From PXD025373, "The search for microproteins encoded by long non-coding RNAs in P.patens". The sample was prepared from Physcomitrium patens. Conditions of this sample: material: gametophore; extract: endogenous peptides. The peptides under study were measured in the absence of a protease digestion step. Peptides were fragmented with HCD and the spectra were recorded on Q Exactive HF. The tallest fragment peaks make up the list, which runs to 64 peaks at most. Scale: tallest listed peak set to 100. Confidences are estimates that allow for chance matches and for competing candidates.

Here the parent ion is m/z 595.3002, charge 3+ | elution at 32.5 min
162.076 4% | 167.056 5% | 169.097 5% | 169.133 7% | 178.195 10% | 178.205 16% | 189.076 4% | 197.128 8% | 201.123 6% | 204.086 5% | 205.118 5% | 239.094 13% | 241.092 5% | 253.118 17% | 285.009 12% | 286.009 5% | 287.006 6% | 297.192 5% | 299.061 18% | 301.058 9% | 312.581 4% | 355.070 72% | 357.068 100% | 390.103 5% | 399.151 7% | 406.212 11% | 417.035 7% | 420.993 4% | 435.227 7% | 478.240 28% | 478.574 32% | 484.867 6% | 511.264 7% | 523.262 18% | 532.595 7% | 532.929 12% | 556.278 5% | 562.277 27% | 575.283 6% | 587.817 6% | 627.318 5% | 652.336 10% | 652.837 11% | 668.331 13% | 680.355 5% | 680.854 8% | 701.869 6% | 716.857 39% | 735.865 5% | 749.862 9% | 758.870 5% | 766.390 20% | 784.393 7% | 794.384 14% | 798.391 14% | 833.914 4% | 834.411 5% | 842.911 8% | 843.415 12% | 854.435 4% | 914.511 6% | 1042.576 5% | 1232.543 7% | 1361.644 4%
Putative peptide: VPAGVKVEEINHEEYA
ID confidence: 0.90
Mods: none
Calculated mass: 1782.8788 Da
Explained intensity: 20%
Bonds covered: 6 of 15
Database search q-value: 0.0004
From protein: Plastocyanin (LOC112274486, A9RT82)
Precursor neutral mass: 1782.879 Da
Order not fixed by the main ion series: G4-K6, V7-E13, Y15-A16
Peak assignments: 253.12 is y(2) +YA | 1232.54 is y(10) | 758.87 is y(13)(2+) +GVK | 794.38 is y(14)(2+) +A | 842.91 is y(15)(2+) +P | 562.28 is y(15)(3+) | 197.13 is b(2) +VP | 701.87 is b(13)(2+) | 766.39 is b(14)(2+) +E | 749.86 is y(13)-18(2+) | 833.91 is y(15)-18(2+) | 169.13 is a(2) | 834.41 is y(15)-18(2+) isotope | 843.42 is y(15)(2+) isotope